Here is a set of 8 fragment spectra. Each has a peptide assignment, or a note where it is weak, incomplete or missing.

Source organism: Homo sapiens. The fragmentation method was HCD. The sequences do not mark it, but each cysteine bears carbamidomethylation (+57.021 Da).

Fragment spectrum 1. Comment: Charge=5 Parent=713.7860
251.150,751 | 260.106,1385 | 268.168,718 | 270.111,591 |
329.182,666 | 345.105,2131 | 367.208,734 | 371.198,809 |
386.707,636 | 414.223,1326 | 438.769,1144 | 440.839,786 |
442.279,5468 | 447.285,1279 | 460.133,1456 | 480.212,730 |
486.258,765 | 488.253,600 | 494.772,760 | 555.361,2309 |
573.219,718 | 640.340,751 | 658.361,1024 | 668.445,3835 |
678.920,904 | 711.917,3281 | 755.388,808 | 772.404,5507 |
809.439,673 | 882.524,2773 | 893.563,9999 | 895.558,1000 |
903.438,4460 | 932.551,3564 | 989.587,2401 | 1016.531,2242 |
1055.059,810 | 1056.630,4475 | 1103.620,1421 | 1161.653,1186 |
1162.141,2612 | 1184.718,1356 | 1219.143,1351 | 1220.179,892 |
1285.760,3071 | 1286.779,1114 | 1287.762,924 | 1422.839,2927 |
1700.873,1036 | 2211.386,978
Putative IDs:
1) FKDGPLNMILDDGGDLTNLIHTKYPQLLPGIR, 90%
Modifications: none
Molecular formula: C161H258N42O47S
Bond coverage: 14 of 31
Taxon: Homo sapiens
Observed mass: 3563.894 Da
Assigned peaks: 251.15 [IH internal], 268.17 [GPL internal], 270.11 [DGP internal], 329.18 [LTN internal], 345.11 [DDGG internal], 367.21 [HTK internal], 386.71 [b7++], 438.77 [y8-NH3++], 442.28 [y4], 447.29 [y8++], 555.36 [y5], 640.34 [b6-H2O], 658.36 [b6], 668.45 [y6], 711.92 [y12++], 755.39 [b7-NH3], 772.40 [b7], 893.56 [y8], 903.44 [b8], 932.55 [y16++], 1016.53 [b9], 1056.63 [y9], 1103.62 [y20++], 1184.72 [y10], 1285.76 [y11], 1422.84 [y12]

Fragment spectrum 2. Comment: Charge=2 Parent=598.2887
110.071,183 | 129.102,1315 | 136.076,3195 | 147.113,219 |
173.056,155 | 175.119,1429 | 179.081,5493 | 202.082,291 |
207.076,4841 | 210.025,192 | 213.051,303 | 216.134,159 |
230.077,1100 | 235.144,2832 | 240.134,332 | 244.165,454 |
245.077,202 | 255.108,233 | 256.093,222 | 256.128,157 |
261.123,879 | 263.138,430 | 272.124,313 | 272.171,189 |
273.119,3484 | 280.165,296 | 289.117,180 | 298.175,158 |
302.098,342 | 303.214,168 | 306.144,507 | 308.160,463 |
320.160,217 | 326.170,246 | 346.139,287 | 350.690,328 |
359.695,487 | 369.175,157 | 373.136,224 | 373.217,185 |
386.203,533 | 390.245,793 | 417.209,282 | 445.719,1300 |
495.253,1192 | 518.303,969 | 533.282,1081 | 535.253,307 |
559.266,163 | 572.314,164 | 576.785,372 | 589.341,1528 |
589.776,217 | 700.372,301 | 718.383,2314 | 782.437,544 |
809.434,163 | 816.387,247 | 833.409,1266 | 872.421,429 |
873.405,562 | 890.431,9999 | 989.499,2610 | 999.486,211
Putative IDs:
1) [+43.0058]-YVGDEAQSKR, 99%
Modifications: carbamylation on the N-terminus
Molecular formula: C49H78N16O19
Bond coverage: 9 of 9
Observed mass: 1194.563 Da
Assigned peaks: 136.08 [Y immonium], 173.06 [GD internal], 175.12 [y1], 179.08 [a1], 207.08 [b1], 216.13 [SK internal], 245.08 [DE internal], 272.12 [VGD internal], 302.10 [GDE internal], 303.21 [y2], 306.14 [b2], 350.69 [y6-H2O++], 359.70 [y6++], 373.14 [GDEA internal], 373.22 [y3-NH3], 390.25 [y3], 417.21 [y7++], 445.72 [y8++], 495.25 [y9++], 518.30 [y4], 572.31 [y5-NH3], 589.34 [y5], 589.78 [prec-NH3++], 700.37 [y6-H2O], 718.38 [y6], 816.39 [y7-NH3], 833.41 [y7], 872.42 [y8-H2O], 873.41 [y8-NH3], 890.43 [y8], 989.50 [y9]

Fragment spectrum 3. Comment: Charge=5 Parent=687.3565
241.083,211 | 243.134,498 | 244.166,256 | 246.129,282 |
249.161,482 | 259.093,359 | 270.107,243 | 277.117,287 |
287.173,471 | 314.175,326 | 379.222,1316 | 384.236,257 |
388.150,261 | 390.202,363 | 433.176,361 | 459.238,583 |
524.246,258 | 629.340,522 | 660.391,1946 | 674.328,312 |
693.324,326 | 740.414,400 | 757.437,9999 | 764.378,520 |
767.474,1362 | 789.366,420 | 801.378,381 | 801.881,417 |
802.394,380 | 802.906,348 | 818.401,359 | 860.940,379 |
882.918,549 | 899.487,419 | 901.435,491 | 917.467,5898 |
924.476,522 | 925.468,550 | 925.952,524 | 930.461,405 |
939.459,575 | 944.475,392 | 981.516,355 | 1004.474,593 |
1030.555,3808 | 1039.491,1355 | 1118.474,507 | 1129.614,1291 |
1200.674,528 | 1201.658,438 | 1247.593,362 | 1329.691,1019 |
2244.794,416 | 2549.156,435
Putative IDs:
1) LLYGTEVHTDTNKIEEFLEAVLCPPRYPK, 90%
Modifications: only the fixed ones
Molecular formula: C156H242N38O47S
Bond coverage: 9 of 28
Taxon: Homo sapiens
Observed mass: 3431.746 Da
Assigned peaks: 241.08 [EE-H2O internal], 243.13 [IE internal], 244.17 [y2], 259.09 [EE internal], 277.12 [EF internal], 379.22 [y6++], 390.20 [y3-NH3], 459.24 [y7++], 660.39 [y5], 740.41 [y6-NH3], 757.44 [y6], 917.47 [y7], 924.48 [y15++], 1030.56 [y8], 1129.61 [y9], 1200.67 [y10], 1329.69 [y11]

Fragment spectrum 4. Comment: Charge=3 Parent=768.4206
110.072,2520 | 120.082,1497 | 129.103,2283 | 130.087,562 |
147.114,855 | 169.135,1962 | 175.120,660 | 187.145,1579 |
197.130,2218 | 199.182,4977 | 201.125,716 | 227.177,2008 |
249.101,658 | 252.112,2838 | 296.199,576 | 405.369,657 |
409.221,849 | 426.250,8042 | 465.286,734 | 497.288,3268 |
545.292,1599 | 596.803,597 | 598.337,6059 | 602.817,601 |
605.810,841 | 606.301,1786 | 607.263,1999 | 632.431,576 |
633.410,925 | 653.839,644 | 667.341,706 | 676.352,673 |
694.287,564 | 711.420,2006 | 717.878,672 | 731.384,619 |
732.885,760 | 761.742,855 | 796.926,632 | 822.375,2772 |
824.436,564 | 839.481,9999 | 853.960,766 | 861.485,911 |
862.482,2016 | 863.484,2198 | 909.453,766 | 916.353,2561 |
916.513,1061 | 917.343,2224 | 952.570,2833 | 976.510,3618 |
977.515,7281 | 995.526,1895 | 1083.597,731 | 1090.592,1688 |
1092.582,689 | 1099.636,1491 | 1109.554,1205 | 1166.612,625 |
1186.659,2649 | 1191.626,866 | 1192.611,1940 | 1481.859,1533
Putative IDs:
1) HNSGPNSKPVVSFIAGLTAPPGR, 99%
Modifications: none
Molecular formula: C102H163N31O30
Bond coverage: 13 of 22
Taxon: Homo sapiens
Observed mass: 2302.240 Da
Assigned peaks: 110.07 [H immonium], 120.08 [F immonium], 169.14 [PV-CO internal], 175.12 [y1], 197.13 [PV internal], 252.11 [b2], 296.20 [PVV internal], 409.22 [y4-NH3], 426.25 [y4], 497.29 [y5], 598.34 [y6], 602.82 [b12++], 607.26 [b6], 667.34 [b13-H2O++], 676.35 [b13++], 711.42 [y7], 732.89 [b14++], 796.93 [b16++], 839.48 [y9], 952.57 [y10], 1083.60 [y22++], 1099.64 [y11], 1186.66 [y12], 1481.86 [y15]

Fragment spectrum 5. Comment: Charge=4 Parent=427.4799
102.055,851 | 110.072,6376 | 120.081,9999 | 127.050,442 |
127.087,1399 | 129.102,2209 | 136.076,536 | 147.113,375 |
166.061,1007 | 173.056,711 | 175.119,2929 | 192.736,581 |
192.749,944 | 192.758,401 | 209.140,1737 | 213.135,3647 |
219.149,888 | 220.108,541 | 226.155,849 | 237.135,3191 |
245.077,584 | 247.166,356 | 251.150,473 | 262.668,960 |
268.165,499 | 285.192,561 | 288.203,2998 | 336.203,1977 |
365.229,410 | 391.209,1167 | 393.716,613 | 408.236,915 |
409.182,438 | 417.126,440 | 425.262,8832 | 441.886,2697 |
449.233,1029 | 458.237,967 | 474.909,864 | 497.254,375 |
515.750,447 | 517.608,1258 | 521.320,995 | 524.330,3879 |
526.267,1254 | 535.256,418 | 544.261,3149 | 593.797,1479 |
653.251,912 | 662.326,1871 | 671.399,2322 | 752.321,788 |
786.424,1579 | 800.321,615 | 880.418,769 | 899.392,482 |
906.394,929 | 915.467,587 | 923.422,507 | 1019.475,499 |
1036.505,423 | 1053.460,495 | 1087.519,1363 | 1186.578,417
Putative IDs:
1) [+43.0058]-IKVHVGDEDFVHLR, 99%
Modifications: carbamylation on the N-terminus
Molecular formula: C76H119N23O22
Bond coverage: 13 of 13
Taxon: Homo sapiens
Observed mass: 1705.890 Da
Assigned peaks: 102.06 [E immonium], 110.07 [H immonium], 120.08 [F immonium], 129.10 [a1], 173.06 [GD internal], 175.12 [y1], 209.14 [VH-CO internal], 213.14 [y3++], 237.14 [VH internal], 245.08 [DE internal], 251.15 [HL internal], 262.67 [y4++], 268.17 [b2-NH3], 285.19 [b2], 288.20 [y2], 336.20 [y5++], 365.23 [KVH internal], 393.72 [y6++], 408.24 [y3-NH3], 409.18 [HVGD internal], 417.13 [GDED internal], 425.26 [y3], 441.89 [y11+++], 449.23 [y7-H2O++], 458.24 [y7++], 474.91 [y12+++], 515.75 [y8++], 517.61 [y13+++], 521.32 [b4], 524.33 [y4], 535.26 [y9-H2O++], 544.26 [y9++], 593.80 [y10++], 662.33 [y11++], 671.40 [y5], 786.42 [y6], 915.47 [y7], 1019.48 [b9-NH3], 1036.51 [b9], 1087.52 [y9], 1186.58 [y10]

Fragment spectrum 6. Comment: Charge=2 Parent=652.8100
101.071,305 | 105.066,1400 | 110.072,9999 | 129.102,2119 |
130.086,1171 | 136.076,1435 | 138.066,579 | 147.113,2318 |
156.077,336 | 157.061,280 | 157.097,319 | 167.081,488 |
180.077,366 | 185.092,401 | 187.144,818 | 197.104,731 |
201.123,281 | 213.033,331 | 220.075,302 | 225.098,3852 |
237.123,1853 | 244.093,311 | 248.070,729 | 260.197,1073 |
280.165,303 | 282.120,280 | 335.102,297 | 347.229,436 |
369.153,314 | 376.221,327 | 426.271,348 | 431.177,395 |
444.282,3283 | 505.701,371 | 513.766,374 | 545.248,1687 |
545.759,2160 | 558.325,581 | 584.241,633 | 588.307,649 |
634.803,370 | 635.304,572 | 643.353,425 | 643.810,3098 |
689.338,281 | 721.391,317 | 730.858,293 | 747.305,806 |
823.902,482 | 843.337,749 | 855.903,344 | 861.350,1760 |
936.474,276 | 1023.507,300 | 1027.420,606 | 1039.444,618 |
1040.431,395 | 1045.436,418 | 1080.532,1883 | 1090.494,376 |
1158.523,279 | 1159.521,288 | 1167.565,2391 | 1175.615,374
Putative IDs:
1) HSGSTNYNPSLK, 90%
Modifications: none
Molecular formula: C55H85N17O20
Bond coverage: 10 of 11
Observed mass: 1303.605 Da
Assigned peaks: 110.07 [H immonium], 129.10 [y1-H2O], 130.09 [y1-NH3], 136.08 [Y immonium], 147.11 [y1], 157.10 [PS-CO internal], 167.08 [PS-H2O internal], 185.09 [PS internal], 197.10 [a2], 201.12 [SL internal], 225.10 [b2], 260.20 [y2], 282.12 [b3], 347.23 [y3], 369.15 [b4], 426.27 [y4-H2O], 431.18 [b8++], 444.28 [y4], 558.33 [y5], 584.24 [b6], 643.81 [prec-H2O++], 721.39 [y6], 747.31 [b7], 843.34 [b8-H2O], 861.35 [b8], 936.47 [y8], 1023.51 [y9], 1027.42 [b10-H2O], 1045.44 [b10], 1080.53 [y10], 1158.52 [b11], 1159.52 [b11 isotope], 1167.57 [y11]

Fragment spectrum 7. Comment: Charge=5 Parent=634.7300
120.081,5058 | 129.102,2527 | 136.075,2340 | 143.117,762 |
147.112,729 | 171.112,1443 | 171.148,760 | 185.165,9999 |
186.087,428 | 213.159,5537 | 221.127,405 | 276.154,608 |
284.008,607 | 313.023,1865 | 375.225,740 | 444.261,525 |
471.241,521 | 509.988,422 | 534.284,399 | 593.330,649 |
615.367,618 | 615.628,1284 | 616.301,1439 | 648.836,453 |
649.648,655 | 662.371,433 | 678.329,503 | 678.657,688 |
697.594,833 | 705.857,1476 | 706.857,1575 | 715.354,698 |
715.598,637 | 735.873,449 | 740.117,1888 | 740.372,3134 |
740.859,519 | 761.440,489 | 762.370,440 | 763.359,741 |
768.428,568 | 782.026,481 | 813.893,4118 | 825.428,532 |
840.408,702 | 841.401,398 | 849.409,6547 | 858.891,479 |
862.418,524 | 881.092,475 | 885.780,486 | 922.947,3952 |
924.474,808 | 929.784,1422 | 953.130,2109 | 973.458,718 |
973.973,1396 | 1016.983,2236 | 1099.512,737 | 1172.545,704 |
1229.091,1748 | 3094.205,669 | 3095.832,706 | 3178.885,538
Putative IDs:
1) SKLEKKLFYSTFATDDRKEGMTAFVEK, 90%
Modifications: none
Molecular formula: C143H225N35O44S
Bond coverage: 12 of 26
Taxon: Homo sapiens
Observed mass: 3168.614 Da
Assigned peaks: 120.08 [F immonium], 129.10 [y1-H2O], 136.08 [Y immonium], 147.11 [y1], 276.15 [y2], 375.23 [y3], 593.33 [y5], 615.63 [y16+++], 678.33 [y18+++], 678.66 [y18+++ isotope], 705.86 [y12++], 763.36 [y13++], 813.89 [y14++], 825.43 [y7], 840.41 [y15-H2O++], 849.41 [y15++], 922.95 [y16++], 973.46 [y17++], 1016.98 [y18++]

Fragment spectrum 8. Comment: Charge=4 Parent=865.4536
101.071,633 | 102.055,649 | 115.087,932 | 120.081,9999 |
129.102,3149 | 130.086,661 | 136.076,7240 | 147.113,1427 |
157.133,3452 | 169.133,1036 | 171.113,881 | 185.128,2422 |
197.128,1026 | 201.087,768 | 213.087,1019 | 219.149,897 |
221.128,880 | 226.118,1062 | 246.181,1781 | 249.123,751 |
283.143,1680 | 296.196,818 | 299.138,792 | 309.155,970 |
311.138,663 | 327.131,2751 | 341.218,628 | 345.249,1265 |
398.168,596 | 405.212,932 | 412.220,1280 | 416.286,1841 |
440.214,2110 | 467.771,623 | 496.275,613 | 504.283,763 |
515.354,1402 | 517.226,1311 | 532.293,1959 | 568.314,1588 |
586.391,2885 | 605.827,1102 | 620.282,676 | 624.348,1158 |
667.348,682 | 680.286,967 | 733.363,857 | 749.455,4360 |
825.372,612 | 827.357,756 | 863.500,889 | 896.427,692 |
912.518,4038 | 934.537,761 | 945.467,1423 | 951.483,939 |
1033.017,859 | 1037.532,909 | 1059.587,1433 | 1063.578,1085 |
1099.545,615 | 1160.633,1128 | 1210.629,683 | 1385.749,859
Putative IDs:
1) LAPN[+0.9840]NLKPVVAEFYGSKEDPQTFYYAVAVVK, 50%
2) LAPNN[+0.9840]LKPVVAEFYGSKEDPQTFYYAVAVVK, 50%
Too few site-determining ions to place the modification firmly.
Taxon: Homo sapiens
Observed mass: 3457.785 Da
Assigned peaks (best match): 101.07 [Q immonium], 102.06 [E immonium], 120.08 [F immonium], 129.10 [y1-H2O], 130.09 [y1-NH3], 136.08 [Y immonium], 147.11 [y1], 157.13 [a2], 169.13 [PV-CO internal], 171.11 [VA internal], 185.13 [b2], 197.13 [PV internal], 201.09 [AE internal], 213.09 [PN[+0.9840] internal], 221.13 [TF-CO internal], 226.12 [PQ internal], 246.18 [y2], 249.12 [TF internal], 283.14 [FY-CO internal], 296.20 [PVV internal], 299.14 [YY-CO internal], 311.14 [FY internal], 327.13 [YY internal], 341.22 [AVAV internal], 345.25 [y3], 398.17 [YYA internal], 405.21 [YAVA internal], 416.29 [y4], 440.21 [PN[+0.9840]NL internal], 496.28 [PVVAE internal], 515.35 [y5], 586.39 [y6], 624.35 [b12++], 749.46 [y7], 912.52 [y8], 951.48 [y17++], 1033.02 [y18++], 1037.53 [b19++], 1059.59 [y9], 1160.63 [y10], 1385.75 [y12]